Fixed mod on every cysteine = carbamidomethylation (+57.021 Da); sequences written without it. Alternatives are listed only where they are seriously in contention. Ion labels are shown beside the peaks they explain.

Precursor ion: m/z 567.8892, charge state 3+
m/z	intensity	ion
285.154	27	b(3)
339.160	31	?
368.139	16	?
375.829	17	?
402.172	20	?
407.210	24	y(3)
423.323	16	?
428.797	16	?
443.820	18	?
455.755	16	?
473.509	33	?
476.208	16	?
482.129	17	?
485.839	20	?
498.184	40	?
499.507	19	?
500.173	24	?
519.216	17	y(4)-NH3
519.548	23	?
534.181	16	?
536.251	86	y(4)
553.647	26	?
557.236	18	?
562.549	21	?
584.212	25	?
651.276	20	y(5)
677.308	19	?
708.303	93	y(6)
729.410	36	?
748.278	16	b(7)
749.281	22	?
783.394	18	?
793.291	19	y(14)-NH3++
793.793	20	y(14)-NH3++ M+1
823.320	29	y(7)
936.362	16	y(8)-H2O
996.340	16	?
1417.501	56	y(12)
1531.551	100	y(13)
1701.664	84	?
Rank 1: VANPVVDMDGDEMTR + an iron(III) ion in place of three protons (+52.911 Da) (site open)
Posterior probability: 90%
Protein: Isocitrate dehydrogenase [NADP] (CCNA_02607, A0A0H3C9I5) | Protein positions: 6-20 | Protein's organism: Caulobacter vibrioides

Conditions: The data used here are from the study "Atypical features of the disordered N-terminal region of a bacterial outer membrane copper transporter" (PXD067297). Sample species: Caulobacter vibrioides NA1000. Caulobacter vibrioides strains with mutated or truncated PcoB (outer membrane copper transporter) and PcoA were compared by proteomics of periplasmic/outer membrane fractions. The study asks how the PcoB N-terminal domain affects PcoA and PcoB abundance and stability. Sample details: strain: NA1000; medium: PYE. enzyme=trypsin. Measurements were performed with timsTOF Pro as the instrument.